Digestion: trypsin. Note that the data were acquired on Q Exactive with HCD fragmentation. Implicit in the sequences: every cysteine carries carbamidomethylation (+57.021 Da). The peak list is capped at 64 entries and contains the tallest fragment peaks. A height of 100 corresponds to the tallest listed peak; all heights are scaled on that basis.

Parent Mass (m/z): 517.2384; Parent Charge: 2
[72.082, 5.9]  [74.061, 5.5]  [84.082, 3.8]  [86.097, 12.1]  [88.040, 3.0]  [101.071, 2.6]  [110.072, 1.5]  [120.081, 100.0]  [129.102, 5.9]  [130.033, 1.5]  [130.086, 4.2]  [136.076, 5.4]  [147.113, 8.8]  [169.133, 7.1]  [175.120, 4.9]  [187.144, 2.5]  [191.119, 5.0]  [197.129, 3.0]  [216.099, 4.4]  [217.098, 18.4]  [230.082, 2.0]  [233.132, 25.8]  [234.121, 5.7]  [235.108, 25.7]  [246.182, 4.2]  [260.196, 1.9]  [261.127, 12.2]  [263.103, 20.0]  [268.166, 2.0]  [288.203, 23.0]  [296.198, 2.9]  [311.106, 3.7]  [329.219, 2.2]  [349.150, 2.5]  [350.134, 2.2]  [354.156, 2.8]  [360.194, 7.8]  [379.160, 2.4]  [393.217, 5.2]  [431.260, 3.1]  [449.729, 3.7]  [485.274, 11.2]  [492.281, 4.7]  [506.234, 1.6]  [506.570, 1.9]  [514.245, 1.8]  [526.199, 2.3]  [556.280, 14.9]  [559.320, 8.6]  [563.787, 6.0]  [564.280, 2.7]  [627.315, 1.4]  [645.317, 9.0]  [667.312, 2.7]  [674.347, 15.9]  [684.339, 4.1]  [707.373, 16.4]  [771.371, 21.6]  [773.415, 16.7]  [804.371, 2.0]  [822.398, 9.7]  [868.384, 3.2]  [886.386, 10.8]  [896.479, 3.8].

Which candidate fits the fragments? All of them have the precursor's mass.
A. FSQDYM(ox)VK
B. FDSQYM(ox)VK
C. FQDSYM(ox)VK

The answer is B, FDSQYM(ox)VK. Counting the matched b and y ions gives 6 for A, 8 for B and 5 for C.

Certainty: firm
Peaks accounted for: imm V = 72.082, imm K-NH3 = 84.082, imm D = 88.040, imm Q = 101.071, imm F = 120.081, y1-H2O = 129.102, y1-NH3 = 130.086, imm Y = 136.076, y1 = 147.113, internal SQ = 216.099, a2 = 235.108, y2 = 246.182, b2 = 263.103, internal YM(ox) = 311.106, y3-CH4SO = 329.219, b3 = 350.134, internal SQY = 379.160, y3 = 393.217, y4-CH4SO = 492.281, internal SQYM(ox) = 526.199, y4 = 556.280, y5-NH3 = 667.312, y5 = 684.339, y6-CH4SO = 707.373, y6 = 771.371, y7-CH4SO = 822.398, y7-H2O = 868.384